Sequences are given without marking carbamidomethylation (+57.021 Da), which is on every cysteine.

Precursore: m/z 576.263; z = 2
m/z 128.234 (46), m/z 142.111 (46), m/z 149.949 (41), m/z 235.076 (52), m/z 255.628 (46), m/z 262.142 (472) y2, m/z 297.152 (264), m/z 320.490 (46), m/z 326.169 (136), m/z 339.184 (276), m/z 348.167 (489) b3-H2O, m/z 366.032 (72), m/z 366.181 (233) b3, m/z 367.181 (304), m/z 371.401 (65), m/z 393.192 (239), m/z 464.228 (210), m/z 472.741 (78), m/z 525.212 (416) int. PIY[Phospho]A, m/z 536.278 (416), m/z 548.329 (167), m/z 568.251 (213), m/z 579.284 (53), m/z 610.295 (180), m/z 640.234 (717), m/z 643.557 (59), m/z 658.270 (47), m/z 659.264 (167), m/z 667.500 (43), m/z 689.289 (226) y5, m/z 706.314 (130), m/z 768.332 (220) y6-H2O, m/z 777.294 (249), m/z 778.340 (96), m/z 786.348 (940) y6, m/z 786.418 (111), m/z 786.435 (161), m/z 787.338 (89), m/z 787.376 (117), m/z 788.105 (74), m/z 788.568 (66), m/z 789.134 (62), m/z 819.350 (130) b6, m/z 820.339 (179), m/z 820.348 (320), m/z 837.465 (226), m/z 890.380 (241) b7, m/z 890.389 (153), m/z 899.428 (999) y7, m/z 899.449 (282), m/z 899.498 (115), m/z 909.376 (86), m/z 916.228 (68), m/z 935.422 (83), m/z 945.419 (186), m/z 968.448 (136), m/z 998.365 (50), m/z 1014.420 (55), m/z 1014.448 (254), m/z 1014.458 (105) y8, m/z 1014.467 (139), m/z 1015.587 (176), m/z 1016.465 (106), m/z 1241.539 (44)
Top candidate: HDIPIY[Phospho]ADK 99%
From protein: Inorganic pyrophosphatase (PPA1, Q15181); Protein positions: 33-41; Stretches of unproven order: I5-Y6, D8-K9

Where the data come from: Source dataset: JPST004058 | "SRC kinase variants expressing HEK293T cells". Species sampled: Homo sapiens. Sample details: strain: HEK293T; material: cell lysate; extract: TiO2 phosphopeptide enrichment. Proteolysis was carried out with trypsin.